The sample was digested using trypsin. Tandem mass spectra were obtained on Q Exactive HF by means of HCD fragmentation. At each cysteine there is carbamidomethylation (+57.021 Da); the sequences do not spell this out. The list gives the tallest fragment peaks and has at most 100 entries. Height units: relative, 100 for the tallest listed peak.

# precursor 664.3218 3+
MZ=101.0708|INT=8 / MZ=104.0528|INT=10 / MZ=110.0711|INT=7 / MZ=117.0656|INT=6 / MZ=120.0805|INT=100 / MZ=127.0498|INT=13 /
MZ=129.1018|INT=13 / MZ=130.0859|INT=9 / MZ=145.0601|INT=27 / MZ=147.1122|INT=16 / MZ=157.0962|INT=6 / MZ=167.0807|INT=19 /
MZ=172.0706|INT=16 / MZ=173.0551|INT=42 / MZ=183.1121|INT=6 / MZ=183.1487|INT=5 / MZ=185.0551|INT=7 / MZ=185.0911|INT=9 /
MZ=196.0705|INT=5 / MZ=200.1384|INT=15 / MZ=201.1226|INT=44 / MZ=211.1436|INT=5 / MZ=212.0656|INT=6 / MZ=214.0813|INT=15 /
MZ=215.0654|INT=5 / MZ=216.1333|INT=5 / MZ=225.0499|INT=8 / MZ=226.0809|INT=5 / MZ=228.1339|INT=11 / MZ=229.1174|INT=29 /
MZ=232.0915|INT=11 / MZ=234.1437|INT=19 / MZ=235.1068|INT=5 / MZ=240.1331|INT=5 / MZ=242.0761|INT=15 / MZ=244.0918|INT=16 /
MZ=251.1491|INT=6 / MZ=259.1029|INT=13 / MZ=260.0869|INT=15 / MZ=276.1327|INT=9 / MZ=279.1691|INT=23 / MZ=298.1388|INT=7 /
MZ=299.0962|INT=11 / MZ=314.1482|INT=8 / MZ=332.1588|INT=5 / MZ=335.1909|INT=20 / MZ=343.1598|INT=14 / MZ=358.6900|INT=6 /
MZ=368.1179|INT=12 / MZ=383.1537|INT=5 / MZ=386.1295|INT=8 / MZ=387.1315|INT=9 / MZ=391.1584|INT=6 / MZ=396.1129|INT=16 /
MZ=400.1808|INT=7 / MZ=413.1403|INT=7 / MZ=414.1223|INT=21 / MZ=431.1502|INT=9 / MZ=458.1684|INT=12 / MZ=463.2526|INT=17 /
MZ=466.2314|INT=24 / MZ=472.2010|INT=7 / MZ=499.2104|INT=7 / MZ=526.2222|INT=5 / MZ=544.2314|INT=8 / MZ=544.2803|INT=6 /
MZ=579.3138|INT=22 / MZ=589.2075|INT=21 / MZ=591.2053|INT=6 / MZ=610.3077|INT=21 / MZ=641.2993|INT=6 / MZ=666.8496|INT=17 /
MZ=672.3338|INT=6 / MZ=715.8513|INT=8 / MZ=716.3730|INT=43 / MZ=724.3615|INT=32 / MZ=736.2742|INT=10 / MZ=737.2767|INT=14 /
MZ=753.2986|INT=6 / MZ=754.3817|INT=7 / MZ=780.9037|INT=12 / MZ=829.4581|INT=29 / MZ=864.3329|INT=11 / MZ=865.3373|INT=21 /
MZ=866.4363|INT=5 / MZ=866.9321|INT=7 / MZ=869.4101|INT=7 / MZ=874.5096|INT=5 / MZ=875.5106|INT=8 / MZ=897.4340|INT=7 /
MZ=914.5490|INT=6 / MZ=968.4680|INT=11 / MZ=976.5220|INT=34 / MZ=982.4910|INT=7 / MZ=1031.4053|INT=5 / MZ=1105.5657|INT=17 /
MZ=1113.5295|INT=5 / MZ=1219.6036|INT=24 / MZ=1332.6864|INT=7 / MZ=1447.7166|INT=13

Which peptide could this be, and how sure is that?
{"DGSGNIDLNEFLHLMTSK": "almost certain, 99%"}

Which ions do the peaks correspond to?
104.0528: imm M; 110.0711: imm H; 120.0805: imm F; 129.1018: y1-H2O; 130.0859: y1-NH3; 145.0601: a2; 147.1122: y1; 172.0706: internal GN; 173.0551: b2; 200.1384: internal NI-CO; 201.1226: internal ID-CO; 216.1333: y2-H2O; 226.0809: internal NE-H2O; 228.1339: internal NI; 229.1174: internal ID; 232.0915: a3; 234.1437: y2; 242.0761: b3-H2O; 244.0918: internal NE; 251.1491: internal LH; 259.1029: internal SGN; 260.0869: b3; 299.0962: b4-H2O; 335.1909: y3; 343.1598: internal NID; 358.6900: y6 2+; 391.1584: internal NEF; 400.1808: internal GNID; 413.1403: b5-H2O; 414.1223: b5-NH3; 431.1502: b5; 466.2314: y4; 472.2010: internal DLNE; 526.2222: b6-H2O; 544.2314: b6; 544.2803: y9-H2O 2+; 579.3138: y5; 610.3077: y10 2+; 666.8496: y11 2+; 715.8513: y12-NH3 2+; 716.3730: y6; 724.3615: y12 2+; 780.9037: y13 2+; 829.4581: y7; 866.4363: y15 2+; 866.9321: y15 2+ M+1; 976.5220: y8; 1105.5657: y9; 1219.6036: y10; 1332.6864: y11; 1447.7166: y12

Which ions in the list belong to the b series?
b2, b3, b5 and b6.